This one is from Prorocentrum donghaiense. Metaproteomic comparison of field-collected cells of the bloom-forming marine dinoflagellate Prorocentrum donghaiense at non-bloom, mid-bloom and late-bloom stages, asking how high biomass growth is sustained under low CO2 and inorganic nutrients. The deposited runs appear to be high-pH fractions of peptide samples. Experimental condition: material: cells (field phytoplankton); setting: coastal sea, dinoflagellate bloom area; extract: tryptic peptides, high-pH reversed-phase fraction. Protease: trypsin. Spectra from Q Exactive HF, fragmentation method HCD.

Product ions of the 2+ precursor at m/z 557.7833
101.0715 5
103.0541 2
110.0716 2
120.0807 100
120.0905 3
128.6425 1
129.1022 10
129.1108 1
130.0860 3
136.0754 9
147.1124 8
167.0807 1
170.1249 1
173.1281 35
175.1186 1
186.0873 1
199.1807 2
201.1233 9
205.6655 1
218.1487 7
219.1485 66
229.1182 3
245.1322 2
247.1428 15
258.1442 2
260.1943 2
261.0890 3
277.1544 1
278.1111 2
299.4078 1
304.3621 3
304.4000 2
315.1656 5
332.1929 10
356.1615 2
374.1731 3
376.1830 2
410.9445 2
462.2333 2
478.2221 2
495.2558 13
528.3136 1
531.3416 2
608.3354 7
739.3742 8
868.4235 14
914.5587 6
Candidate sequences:
  FVEMLYNAK: 99%
Modified residues: none | Intensity explained: 80% | Backbone bonds with an ion: 7 of 8 | Residues the ladder does not order: F1-V2
Ions assigned: 120.0807 -> imm F; 219.1485 -> a2; 247.1428 -> b2; 868.4235 -> y7; 495.2558 -> y4; 129.1022 -> y1-H2O; 332.1929 -> y3; 201.1233 -> y2-NH3; 136.0754 -> imm Y; 147.1124 -> y1; 739.3742 -> y6; 218.1487 -> y2; 608.3354 -> y5; 315.1656 -> y3-NH3; 374.1731 -> int EML; 130.0860 -> y1-NH3; 229.1182 -> int VE; 261.0890 -> int EM; 462.2333 -> int LYNA; 278.1111 -> int YN; 478.2221 -> y4-NH3; 245.1322 -> int ML; 376.1830 -> b3; 356.1615 -> int EML-H2O; 186.0873 -> int NA; 277.1544 -> int LY